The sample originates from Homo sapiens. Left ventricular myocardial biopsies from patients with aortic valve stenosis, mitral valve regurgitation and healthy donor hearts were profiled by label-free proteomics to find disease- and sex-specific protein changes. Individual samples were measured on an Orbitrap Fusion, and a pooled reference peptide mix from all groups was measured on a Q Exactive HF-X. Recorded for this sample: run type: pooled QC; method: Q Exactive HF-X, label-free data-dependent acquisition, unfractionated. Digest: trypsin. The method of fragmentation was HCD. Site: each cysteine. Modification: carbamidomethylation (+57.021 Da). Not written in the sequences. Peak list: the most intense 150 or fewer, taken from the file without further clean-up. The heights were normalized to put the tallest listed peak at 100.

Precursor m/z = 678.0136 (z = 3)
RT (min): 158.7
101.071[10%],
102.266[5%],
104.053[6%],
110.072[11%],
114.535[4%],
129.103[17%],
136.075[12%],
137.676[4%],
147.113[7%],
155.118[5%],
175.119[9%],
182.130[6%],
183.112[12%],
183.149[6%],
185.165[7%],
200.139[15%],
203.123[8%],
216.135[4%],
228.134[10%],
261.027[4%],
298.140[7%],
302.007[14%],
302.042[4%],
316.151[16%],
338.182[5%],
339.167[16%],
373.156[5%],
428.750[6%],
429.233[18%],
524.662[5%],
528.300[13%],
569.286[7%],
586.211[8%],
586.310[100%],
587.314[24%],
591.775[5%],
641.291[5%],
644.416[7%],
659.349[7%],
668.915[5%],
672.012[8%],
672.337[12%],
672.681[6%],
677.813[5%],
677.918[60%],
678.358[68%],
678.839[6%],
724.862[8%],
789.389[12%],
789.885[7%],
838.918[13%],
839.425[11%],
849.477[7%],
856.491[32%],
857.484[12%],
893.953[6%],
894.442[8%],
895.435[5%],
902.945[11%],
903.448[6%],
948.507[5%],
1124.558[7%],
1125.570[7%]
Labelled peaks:
101.071: a1
104.053: imm. M
175.119: y1
200.139: a2
228.134: b2
338.182: b3-H2O
339.167: b3-NH3
428.750: y8^2
644.416: y6
659.349: y12^2
672.012: parent-H2O^3
672.337: parent-NH3^3
724.862: y13^2
789.389: y14^2
789.885: y14^2 13C
838.918: y15^2
839.425: y15^2 13C
856.491: y8
893.953: y16-H2O^2
894.442: y16-NH3^2
902.945: y16^2
903.448: y16^2 13C
Matches:
  QVQVEMDMSKPDLTAALR	probable
Modified residues: none; Theoretical neutral mass: 2031.0129 Da; Error: +3.0 ppm; Share of listed intensity explained: 30%; Cleavages seen: 8 of 17; Protein: Desmin (DES, P17661); Protein positions: 258-275; Taxon: Homo sapiens; Termini: one end was not made by the enzyme; Stretches of unproven order: Q1-V2, D7-K10, P11-D12, L13-L17